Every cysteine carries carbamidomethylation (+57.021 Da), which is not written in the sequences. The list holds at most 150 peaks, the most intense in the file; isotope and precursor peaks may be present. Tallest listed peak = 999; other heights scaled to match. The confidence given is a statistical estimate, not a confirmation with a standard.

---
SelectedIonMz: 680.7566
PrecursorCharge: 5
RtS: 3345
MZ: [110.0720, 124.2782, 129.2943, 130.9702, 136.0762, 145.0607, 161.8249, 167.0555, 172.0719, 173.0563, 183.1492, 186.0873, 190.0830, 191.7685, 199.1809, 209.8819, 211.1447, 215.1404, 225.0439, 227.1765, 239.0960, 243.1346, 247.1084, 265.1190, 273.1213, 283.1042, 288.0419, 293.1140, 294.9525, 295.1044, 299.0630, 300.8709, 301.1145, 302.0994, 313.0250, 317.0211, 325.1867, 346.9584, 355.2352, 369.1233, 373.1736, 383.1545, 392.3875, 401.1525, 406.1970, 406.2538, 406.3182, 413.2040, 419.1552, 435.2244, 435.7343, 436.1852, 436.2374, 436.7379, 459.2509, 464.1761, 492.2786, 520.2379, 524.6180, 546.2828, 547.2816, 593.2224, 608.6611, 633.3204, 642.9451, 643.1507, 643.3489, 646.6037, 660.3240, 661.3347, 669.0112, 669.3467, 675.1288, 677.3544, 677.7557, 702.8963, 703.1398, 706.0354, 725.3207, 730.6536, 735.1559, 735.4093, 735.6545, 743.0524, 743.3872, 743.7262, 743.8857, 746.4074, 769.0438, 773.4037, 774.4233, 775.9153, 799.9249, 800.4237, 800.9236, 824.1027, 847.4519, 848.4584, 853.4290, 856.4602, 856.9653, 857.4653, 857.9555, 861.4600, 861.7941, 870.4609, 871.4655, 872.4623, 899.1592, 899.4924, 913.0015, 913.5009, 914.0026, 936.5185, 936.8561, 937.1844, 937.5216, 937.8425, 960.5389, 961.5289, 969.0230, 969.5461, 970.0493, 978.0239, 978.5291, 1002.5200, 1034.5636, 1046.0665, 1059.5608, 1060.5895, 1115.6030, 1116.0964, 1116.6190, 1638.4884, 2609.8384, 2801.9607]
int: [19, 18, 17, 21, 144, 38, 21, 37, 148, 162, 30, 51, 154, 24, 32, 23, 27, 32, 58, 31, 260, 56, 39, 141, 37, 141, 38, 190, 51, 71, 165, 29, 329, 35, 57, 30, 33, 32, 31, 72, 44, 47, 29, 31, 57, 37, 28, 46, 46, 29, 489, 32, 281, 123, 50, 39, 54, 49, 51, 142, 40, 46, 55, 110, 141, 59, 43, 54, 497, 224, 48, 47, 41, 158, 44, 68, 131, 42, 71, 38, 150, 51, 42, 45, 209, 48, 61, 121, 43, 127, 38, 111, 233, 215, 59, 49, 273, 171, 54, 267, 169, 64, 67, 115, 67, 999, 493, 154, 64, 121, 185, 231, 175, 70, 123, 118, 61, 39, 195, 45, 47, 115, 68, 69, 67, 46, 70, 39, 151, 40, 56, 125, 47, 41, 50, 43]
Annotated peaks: 459.2509 (y3), 546.2828 (y4), 660.3240 (y5), 773.4037 (y6), 870.4609 (y7), 435.7343 (y7++), 492.2786 (y8++), 743.0524 (y18+++), 936.5185 (y23+++), 173.0563 (b2), 301.1145 (b3), 464.1761 (b4), 593.2224 (b5), 853.4290 (y7-NH3), 283.1042 (b3-H2O), 145.0607 (a2), 273.1213 (a3), 436.1852 (a4), 677.3544 (prec-NH3^5), 325.1867 (int PIN), 355.2352 (int IIQ), 406.1970 (int YEL), 110.0720 (imm(H)), 136.0762 (imm(Y)), 436.2374 (y7++ 13C), 436.7379 (y7++ 13C2), 547.2816 (y4 13C), 871.4655 (y7 13C), 872.4623 (y7 13C2), 936.8561 (y23+++ 13C), 937.1844 (y23+++ 13C2), 937.5216 (y23+++ 13C3)
Ranked matches:
- N(+0.98)GQYELIIQLHEKEQHVQDIIPINSHFR	85%
Mods: deamidation on N1; Monoisotopic mass: 3398.7371 Da; Error: +2.8 ppm; Matched intensity: 38%; Protein match: Inositol polyphosphate 5-phosphatase OCRL (OCRL, Q01968); Protein's organism: Homo sapiens; Precursor neutral mass: 3398.747 Da

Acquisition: Sample species: Homo sapiens. Proteins were digested with trypsin. Fragmentation was carried out by HCD.